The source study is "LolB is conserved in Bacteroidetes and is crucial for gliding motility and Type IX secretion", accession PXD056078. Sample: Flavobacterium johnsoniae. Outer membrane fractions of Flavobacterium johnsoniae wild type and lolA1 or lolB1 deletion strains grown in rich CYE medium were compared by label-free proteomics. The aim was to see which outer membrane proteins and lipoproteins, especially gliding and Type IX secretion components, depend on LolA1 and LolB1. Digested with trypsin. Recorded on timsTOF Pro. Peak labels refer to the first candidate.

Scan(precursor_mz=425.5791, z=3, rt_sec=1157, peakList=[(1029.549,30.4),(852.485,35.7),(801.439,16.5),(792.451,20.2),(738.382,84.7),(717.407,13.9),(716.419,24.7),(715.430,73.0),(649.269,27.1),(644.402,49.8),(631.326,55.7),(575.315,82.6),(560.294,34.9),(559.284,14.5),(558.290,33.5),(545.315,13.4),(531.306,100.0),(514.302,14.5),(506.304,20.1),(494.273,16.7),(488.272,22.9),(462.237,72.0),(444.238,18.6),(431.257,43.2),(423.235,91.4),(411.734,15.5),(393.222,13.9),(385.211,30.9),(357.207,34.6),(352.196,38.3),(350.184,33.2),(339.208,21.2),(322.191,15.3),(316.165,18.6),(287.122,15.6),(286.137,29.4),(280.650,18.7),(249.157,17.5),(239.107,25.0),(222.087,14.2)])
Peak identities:
280.650 → b5(2+)
286.137 → internal GVE
316.165 → b6(2+)
352.196 → b3
357.207 → y3-H2O
393.222 → internal LAHA
423.235 → b4
531.306 → y5
560.294 → b5
631.326 → b6
644.402 → y6
715.430 → y7
801.439 → b8
852.485 → y8
1029.549 → b10
Rank 1: THLAHAIGVEVK
Estimated confidence: 99%
Modifications: none
Theoretical neutral mass: 1273.7143 Da
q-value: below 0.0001
Protein's organism: Flavobacterium johnsoniae
Neutral mass: 1273.715 Da
Residues whose order the peaks leave open: T1-L3, V9-E10, V11-K12